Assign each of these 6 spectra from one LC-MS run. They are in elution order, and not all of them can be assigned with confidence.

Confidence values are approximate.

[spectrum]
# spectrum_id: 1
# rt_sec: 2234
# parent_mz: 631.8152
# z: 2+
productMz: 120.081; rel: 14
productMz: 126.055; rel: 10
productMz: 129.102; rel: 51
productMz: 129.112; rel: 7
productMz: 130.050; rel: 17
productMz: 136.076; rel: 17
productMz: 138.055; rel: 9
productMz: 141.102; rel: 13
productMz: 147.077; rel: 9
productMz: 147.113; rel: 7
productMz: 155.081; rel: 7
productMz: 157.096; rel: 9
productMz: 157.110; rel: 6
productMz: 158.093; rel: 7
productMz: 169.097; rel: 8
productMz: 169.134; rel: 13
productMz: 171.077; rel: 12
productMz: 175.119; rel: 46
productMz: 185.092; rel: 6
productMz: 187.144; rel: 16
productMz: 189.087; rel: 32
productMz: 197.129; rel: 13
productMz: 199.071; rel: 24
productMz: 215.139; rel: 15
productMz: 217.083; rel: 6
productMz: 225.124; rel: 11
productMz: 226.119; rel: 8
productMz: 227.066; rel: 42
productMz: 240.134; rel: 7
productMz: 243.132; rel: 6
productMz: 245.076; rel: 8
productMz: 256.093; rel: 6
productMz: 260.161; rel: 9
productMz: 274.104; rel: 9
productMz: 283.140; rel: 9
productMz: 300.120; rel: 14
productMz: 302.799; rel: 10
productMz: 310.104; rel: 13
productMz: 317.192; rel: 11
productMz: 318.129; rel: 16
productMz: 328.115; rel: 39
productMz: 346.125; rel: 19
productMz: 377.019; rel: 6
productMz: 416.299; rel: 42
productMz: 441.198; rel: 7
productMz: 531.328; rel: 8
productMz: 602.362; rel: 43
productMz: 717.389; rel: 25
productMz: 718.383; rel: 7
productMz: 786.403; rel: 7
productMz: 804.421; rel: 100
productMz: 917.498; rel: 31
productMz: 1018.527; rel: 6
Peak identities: 175.12 y1, 416.30 y3, 531.33 y4, 602.36 y5, 717.39 y6, 804.42 y7, 917.50 y8, 130.05 b1, 245.08 b2, 346.13 b3, 157.11 y1-18, 158.09 y1-17, 786.40 y7-18, 227.07 b2-18, 328.12 b3-18, 441.20 b4-18, 217.08 a2, 318.13 a3, 187.14 internal-TL-28, 197.13 internal-TL-18, 215.14 internal-TL, 256.09 internal-SDA-18, 274.10 internal-SDA, 129.11 immonium R
Likeliest peptide: (+42.01)-SDTLSDADKIR 50%; else (+42.01)-SDTLSDADKLR 50%
These differ only by I and L, which have the same mass.

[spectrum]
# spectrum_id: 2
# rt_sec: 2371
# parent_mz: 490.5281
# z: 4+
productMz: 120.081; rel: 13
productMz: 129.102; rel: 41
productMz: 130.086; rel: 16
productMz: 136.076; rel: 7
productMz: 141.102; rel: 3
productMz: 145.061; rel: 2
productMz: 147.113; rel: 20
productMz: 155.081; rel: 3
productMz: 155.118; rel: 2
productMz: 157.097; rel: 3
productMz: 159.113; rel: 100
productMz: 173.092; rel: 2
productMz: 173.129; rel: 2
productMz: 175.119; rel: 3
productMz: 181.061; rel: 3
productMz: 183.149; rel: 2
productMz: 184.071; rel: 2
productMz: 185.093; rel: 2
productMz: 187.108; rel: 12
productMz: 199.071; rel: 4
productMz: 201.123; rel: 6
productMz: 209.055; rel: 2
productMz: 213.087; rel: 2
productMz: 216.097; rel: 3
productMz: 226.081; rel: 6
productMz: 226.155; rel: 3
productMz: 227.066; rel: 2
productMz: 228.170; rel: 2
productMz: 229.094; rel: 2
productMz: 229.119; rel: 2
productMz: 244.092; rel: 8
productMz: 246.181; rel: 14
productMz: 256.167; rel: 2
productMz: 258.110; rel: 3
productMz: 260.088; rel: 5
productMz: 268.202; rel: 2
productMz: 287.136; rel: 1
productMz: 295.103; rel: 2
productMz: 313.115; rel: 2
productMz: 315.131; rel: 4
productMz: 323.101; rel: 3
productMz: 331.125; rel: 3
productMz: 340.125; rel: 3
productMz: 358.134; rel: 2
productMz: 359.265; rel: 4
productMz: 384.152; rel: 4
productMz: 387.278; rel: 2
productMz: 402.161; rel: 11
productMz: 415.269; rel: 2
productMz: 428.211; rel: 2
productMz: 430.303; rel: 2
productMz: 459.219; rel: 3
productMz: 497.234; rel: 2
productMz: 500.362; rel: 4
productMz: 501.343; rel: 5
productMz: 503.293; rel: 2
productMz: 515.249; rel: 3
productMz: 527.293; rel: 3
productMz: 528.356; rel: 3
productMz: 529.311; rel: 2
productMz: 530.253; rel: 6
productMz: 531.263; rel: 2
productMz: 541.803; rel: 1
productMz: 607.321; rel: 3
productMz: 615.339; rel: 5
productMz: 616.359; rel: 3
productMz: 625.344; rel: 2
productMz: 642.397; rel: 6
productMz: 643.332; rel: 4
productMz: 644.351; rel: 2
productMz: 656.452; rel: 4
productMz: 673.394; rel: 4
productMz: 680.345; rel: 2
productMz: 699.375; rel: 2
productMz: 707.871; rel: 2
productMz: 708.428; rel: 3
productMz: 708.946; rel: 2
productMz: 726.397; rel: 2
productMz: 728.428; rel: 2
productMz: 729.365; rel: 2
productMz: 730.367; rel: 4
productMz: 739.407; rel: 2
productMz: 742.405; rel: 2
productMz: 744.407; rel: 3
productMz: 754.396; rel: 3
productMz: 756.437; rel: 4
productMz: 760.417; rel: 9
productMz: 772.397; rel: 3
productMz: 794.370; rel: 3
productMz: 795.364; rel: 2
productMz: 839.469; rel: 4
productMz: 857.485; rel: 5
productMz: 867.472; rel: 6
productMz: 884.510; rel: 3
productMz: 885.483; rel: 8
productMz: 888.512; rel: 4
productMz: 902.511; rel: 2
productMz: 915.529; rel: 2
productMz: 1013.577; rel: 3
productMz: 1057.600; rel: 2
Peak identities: 147.11 y1, 246.18 y2, 359.27 y3, 915.53 y18^2+, 315.13 b3, 739.41 b7, 129.10 y1-18, 130.09 y1-17, 228.17 y2-18, 287.14 a3, 136.08 immonium Y
Likeliest peptide: EGQTPLILASALGYEGIVK 65%; else ENGIAYTARPPNKKTAVK with an M+1 precursor 10%
Another sequence also explains some of the peaks.

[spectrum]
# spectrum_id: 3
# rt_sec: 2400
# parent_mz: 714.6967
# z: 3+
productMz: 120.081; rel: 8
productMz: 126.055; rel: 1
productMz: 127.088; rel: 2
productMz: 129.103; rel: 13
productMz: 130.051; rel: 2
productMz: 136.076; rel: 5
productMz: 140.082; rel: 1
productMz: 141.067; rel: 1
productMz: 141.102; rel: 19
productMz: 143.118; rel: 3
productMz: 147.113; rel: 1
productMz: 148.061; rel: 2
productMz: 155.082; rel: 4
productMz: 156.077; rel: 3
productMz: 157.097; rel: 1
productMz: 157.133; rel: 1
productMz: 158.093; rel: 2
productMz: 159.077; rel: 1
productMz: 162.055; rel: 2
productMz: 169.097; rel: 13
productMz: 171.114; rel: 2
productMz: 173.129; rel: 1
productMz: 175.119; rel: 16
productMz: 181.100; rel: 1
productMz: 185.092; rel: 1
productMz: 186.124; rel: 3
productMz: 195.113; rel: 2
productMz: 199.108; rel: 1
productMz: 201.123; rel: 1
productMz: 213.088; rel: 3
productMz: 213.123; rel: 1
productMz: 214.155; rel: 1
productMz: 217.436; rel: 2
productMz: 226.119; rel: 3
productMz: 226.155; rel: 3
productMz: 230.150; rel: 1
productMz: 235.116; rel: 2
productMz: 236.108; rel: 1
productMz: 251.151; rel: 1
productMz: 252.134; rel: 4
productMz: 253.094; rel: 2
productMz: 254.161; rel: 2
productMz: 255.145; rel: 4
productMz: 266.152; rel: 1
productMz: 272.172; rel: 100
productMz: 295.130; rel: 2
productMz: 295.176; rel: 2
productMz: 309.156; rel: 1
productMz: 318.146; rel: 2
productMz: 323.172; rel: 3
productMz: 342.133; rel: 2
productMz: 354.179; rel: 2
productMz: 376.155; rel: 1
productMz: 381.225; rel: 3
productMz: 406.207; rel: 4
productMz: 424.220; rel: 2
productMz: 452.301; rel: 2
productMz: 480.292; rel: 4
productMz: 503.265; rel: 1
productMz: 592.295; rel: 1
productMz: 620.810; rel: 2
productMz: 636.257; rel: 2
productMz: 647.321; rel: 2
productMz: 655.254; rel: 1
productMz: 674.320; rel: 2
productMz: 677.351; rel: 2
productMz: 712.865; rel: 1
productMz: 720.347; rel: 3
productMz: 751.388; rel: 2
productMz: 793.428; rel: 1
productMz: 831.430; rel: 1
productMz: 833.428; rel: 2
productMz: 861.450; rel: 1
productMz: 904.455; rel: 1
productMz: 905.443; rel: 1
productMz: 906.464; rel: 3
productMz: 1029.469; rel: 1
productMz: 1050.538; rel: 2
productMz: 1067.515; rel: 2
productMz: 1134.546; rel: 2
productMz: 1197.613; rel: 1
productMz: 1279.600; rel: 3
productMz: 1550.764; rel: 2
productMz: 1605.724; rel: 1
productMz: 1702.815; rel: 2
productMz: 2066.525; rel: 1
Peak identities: 175.12 y1, 272.17 y2, 647.32 y5, 831.43 y7, 1197.61 y10, 1550.76 y13, 169.10 b2, 266.15 b3, 323.17 b4, 592.30 b12^2+, 712.87 b14^2+, 158.09 y1-17, 254.16 y2-18, 255.15 y2-17, 141.10 a2, 295.18 a4, 127.09 internal-PG-28, 155.08 internal-PG, 171.11 internal-TP-28, 185.09 internal-PD-28, 195.11 internal-PP, 199.11 internal-TP, 213.09 internal-PD, 226.12 internal-PQ, 252.13 internal-PPG, 354.18 internal-PQQ, 424.22 internal-PGPAT, 720.35 internal-PQQTHQ, 136.08 immonium Y
Likeliest peptide: APPGPATPQQTHQLAYPDPR 99%
PTMs: none
Calculated monoisotopic mass: 2141.0654 Da

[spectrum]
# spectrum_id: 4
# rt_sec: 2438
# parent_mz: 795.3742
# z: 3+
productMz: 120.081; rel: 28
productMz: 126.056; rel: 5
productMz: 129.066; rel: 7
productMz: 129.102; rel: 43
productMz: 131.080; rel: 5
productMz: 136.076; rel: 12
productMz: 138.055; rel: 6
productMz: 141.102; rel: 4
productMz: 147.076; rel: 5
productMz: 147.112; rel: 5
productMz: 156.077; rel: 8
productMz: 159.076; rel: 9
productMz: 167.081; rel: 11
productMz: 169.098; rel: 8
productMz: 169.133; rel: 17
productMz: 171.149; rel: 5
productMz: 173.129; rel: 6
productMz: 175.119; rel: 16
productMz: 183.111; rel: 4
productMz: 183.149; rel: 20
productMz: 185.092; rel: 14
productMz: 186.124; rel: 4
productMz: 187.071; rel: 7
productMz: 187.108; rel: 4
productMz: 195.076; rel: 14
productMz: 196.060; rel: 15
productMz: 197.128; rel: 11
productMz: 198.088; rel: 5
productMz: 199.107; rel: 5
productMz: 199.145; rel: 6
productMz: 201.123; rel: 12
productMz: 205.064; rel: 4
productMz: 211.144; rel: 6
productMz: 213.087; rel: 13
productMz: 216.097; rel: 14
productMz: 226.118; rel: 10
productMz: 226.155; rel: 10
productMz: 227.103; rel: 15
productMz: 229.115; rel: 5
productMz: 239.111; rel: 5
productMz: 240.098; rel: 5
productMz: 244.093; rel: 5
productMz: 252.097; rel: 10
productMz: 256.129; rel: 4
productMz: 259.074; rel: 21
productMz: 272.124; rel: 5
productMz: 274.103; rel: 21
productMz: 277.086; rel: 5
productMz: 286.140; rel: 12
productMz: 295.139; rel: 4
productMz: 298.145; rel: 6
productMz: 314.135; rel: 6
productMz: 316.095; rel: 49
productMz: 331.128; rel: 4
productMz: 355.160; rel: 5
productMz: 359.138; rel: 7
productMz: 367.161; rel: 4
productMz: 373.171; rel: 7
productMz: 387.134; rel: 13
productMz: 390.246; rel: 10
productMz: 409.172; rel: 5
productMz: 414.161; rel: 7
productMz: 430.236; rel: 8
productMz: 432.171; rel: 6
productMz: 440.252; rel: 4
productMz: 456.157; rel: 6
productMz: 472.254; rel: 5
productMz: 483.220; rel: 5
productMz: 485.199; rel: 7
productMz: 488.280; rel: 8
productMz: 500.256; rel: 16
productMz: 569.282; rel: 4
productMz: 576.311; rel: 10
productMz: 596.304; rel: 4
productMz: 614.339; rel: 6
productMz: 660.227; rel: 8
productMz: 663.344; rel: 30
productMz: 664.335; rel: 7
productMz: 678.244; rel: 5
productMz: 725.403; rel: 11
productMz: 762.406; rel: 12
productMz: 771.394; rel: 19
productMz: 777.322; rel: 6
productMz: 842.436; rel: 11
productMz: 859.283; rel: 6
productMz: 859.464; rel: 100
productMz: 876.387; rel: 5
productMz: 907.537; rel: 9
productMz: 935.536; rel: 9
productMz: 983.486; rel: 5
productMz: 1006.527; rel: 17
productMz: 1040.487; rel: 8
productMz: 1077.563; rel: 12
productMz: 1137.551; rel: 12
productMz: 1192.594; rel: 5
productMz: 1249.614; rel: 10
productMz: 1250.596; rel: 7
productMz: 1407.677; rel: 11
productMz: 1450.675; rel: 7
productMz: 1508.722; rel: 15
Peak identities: 175.12 y1, 390.25 y3, 576.31 y5, 663.34 y6, 762.41 y7, 859.46 y8, 430.24 y8^2+, 1006.53 y9, 1077.56 y10, 1192.59 y11, 1249.61 y12, 1407.68 y14, 1508.72 y15, 277.09 b2, 678.24 b7, 777.32 b8, 876.39 b9, 842.44 y8-17, 213.09 b2-64, 259.07 b2-18, 316.10 b3-18, 387.13 b4-18, 485.20 b6-64, 660.23 b7-18, 198.09 internal-GAS-18, 216.10 internal-GAS, 244.09 internal-GDA, 274.10 internal-SGE, 286.14 internal-GEV, 373.17 internal-SGEV, 120.08 immonium F
Likeliest peptide: EM(+15.99)GASGEVVTGTGDAFPVSGESKR 99%
PTMs: oxidation on M2
Calculated monoisotopic mass: 2383.0962 Da

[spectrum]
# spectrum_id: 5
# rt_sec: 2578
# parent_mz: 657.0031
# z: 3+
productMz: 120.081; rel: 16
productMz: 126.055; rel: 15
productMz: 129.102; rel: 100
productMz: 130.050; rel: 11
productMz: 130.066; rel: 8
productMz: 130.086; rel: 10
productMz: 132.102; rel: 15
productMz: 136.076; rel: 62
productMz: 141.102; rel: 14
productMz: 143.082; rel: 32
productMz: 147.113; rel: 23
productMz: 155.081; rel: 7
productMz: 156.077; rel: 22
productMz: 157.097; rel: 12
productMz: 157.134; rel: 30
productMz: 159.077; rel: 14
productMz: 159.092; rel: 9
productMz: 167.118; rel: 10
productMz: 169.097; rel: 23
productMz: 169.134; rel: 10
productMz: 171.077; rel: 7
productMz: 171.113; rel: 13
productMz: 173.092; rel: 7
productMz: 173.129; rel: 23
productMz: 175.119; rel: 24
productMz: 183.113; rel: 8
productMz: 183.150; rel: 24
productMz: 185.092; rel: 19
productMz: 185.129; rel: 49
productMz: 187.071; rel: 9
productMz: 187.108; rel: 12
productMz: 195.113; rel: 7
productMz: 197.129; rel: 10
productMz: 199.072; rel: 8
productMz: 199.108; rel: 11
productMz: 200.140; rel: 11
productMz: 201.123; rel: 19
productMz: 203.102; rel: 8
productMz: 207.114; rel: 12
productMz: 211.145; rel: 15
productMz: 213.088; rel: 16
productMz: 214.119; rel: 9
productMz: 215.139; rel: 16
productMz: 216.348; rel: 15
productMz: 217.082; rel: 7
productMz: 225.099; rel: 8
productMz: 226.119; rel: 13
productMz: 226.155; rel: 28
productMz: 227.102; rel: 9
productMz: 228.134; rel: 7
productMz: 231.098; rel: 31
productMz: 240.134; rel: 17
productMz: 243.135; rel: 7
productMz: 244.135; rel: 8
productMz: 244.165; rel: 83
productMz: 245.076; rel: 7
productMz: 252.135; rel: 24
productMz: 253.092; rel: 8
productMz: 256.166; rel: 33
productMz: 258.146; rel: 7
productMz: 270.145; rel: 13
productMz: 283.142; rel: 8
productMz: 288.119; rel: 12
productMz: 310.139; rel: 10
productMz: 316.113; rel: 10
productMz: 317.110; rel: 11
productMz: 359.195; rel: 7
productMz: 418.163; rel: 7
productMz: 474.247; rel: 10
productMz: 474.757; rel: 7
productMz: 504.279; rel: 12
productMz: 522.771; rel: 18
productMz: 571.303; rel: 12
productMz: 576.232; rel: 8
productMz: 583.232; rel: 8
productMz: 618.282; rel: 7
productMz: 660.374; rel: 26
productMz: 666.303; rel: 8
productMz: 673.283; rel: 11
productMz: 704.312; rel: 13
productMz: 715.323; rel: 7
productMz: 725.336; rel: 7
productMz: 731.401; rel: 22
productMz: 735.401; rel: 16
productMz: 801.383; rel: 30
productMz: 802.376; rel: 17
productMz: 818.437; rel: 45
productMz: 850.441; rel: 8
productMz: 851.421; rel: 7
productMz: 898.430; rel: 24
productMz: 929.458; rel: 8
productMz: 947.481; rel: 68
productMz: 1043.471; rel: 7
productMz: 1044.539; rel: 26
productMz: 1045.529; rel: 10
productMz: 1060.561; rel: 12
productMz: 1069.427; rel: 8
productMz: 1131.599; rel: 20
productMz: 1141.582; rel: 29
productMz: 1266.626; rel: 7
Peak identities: 147.11 y1, 244.17 y2, 735.40 y6, 850.44 y7, 947.48 y8, 474.25 y8^2+, 1044.54 y9, 522.77 y9^2+, 1141.58 y10, 571.30 y10^2+, 201.12 b2, 618.28 b6, 715.32 b7, 129.10 y1-18, 130.09 y1-17, 226.16 y2-18, 359.20 y6-18^2+, 929.46 y8-18, 183.11 b2-18, 173.13 a2, 310.14 internal-PPD, 317.11 internal-SND, 576.23 internal-PDFSE, 673.28 internal-PPDFSE, 120.08 immonium F
Likeliest peptide: ISNDTSPIPPPDFSEKPK 99%
PTMs: none
Calculated monoisotopic mass: 1967.9840 Da

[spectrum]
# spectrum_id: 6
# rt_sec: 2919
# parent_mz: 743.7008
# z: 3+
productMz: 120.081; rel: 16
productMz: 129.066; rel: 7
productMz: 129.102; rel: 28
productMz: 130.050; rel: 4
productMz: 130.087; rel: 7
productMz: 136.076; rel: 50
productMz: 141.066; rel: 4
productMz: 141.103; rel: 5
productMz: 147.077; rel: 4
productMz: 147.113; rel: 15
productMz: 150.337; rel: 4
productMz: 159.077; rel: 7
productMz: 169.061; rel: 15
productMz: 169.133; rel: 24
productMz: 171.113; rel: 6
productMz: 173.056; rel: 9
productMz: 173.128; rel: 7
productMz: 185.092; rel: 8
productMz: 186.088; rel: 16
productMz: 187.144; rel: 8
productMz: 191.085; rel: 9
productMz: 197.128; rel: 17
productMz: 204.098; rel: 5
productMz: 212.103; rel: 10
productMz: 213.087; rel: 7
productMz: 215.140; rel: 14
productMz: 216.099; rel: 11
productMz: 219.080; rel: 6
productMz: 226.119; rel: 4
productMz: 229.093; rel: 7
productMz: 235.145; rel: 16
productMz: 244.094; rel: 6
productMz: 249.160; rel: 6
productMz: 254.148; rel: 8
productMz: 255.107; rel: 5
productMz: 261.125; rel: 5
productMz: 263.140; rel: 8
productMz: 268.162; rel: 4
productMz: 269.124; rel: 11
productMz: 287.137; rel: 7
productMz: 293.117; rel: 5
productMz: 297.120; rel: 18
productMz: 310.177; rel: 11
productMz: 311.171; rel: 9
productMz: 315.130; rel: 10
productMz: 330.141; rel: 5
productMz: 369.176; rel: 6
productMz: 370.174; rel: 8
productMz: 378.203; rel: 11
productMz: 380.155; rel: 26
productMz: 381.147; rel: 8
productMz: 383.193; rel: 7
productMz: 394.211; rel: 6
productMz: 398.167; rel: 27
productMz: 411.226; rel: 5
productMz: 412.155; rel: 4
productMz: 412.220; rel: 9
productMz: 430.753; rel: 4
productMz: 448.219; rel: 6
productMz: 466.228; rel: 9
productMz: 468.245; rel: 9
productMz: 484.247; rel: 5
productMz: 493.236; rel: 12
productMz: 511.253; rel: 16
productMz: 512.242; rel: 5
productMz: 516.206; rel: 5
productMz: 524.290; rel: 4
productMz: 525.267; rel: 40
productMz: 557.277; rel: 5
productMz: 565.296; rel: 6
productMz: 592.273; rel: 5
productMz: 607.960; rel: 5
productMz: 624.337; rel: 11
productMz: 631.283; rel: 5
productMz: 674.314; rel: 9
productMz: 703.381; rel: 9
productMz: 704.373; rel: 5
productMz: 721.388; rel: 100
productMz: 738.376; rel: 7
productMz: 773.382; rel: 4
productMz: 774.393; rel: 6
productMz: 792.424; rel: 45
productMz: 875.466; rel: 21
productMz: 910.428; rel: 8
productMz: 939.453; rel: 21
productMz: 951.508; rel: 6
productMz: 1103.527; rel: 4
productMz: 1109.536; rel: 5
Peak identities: 147.11 y1, 310.18 y2, 411.23 y3, 468.25 y4, 525.27 y5, 263.14 y5^2+, 624.34 y6, 721.39 y7, 792.42 y8, 939.45 y9, 315.13 b3, 129.10 y1-18, 130.09 y1-17, 147.08 y2-17^2+, 703.38 y7-18, 875.47 y9-64, 169.06 b2-18, 297.12 b3-18, 398.17 b4-18, 511.25 b5-18, 512.24 b5-17, 674.31 b6-18, 773.38 b7-18, 159.08 a2, 287.14 a3, 169.13 internal-PV-28, 171.11 internal-GL, 186.09 internal-GQ, 187.14 internal-TL-28, 191.09 internal-M(+15.99)A-28, 197.13 internal-PV, 215.14 internal-TL, 216.10 internal-TN, 219.08 internal-M(+15.99)A, 229.09 internal-NGG, 254.15 internal-PVG, 261.13 internal-LM(+15.99), 311.17 internal-PVGG, 330.14 internal-GTNG, 378.20 internal-TLY, 412.22 internal-PVGGT, 136.08 immonium Y
Likeliest peptide: EGQTLYVGTNGGLM(+15.99)APVGGTYK 90%
PTMs: oxidation on M14
Calculated monoisotopic mass: 2228.0783 Da

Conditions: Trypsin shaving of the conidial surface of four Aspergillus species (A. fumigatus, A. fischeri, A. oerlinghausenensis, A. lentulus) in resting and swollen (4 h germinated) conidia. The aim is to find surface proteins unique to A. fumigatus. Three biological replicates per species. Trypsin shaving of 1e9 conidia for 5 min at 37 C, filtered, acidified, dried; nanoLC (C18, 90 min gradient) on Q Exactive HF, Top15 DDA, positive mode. Conditions of this sample: material: conidial surface peptides (trypsin shaving); medium: potato dextrose agar. The peptides result from digestion with trypsin. Note that the instrument was Q Exactive HF.